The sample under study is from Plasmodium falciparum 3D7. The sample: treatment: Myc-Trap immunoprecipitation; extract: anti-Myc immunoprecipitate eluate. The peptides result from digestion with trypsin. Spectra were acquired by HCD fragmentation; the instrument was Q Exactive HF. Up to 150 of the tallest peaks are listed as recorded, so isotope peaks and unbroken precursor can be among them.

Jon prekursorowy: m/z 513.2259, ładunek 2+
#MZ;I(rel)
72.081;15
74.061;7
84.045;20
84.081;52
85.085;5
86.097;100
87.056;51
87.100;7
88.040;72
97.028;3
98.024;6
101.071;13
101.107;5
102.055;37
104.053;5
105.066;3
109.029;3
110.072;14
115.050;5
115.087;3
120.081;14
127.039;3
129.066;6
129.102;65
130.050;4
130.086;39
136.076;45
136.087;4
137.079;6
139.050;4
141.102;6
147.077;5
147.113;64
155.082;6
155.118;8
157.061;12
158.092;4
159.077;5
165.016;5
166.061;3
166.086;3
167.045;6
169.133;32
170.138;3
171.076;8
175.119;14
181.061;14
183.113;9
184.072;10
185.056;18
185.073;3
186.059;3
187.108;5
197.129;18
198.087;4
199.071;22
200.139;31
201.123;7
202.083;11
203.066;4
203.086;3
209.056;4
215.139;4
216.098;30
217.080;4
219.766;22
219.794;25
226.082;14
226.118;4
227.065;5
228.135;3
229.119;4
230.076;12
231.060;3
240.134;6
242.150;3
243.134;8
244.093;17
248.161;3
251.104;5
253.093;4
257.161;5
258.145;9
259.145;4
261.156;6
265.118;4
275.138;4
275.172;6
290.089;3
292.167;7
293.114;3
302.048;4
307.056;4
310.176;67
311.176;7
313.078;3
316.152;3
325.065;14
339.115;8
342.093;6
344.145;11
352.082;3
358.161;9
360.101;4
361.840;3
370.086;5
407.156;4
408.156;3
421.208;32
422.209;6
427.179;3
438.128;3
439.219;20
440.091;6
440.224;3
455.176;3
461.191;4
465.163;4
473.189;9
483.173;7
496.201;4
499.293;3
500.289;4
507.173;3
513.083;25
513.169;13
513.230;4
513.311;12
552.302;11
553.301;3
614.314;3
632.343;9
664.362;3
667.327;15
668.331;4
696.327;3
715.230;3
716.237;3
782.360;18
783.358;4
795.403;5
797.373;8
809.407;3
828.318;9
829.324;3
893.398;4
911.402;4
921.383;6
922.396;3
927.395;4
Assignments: 147.113: y1; 310.176: y2; 439.219: y3; 552.302: y4; 667.327: y5; 782.360: y6; 911.402: y7; 244.093: b2; 129.102: y1-H2O; 130.086: y1-NH3; 292.167: y2-H2O; 421.208: y3-H2O; 226.082: b2-H2O; 227.065: b2-NH3; 342.093: b3-NH3; 87.056: a1; 216.098: a2; 344.145: int DDI; 358.161: int DIE; 360.101: int EDD; 473.189: int EDDI; 84.045: Imm-E-H2O; 84.081: Imm-K-NH3; 86.097: Imm-L/I; 88.040: Imm-D; 101.107: Imm-K; 102.055: Imm-E; 136.076: Imm-Y; 85.085: Imm-K-NH3 M+1; 87.100: Imm-L/I M+1; 137.079: Imm-Y M+1; 311.176: y2 M+1; 422.209: y3-H2O M+1; 440.224: y3 M+1; 553.301: y4 M+1; 668.331: y5 M+1; 783.358: y6 M+1
Best match: NEDDIEYK
Confidence in the match: near certain, 99%
Modified residues: none
Molecular formula: C43H64N10O19
Monoisotopic mass: 1024.4349 Da
Precursor error: +2.3 ppm
Share of listed intensity explained: 53%
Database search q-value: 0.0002
From protein: Fumarate hydratase (PF3D7_0927300, Q8I2N6)
Position in protein: 53-60
Protein's organism: Plasmodium falciparum
Order not shown by the fragments: none